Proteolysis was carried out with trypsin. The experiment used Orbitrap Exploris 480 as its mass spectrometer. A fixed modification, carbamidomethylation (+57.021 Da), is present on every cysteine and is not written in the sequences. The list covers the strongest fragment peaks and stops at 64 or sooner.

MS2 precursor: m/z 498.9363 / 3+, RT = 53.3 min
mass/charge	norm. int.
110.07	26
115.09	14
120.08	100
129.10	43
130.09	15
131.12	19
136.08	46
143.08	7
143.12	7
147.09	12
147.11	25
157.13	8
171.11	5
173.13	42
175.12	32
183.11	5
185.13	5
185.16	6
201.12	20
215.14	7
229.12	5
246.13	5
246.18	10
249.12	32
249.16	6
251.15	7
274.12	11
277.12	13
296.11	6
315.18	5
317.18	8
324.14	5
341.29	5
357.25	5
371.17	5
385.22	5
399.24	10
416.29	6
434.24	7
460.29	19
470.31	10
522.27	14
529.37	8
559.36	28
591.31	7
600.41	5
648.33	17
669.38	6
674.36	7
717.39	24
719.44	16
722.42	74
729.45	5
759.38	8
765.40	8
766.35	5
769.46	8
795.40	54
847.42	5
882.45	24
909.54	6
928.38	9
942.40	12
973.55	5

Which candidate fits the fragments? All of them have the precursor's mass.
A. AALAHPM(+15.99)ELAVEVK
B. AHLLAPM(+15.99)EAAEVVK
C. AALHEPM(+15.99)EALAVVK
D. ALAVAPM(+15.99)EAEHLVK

AALHEPM(+15.99)EALAVVK, choice C. Number of matched b and y ions: 3 for A, 3 for B, 11 for C and 3 for D.

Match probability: 99%
Peak identities: y1-H2O at 129.10, y3++ at 173.13, H immonium at 110.07, y1 at 147.11, y1-NH3 at 130.09, b5 at 522.27, a2 at 115.09, y2 at 246.18, y5 at 529.37, b2 at 143.08, y9-CH4SO at 909.54, y4 at 416.29, y7 at 729.45, b7 at 766.35, y6 at 600.41, y9 at 973.55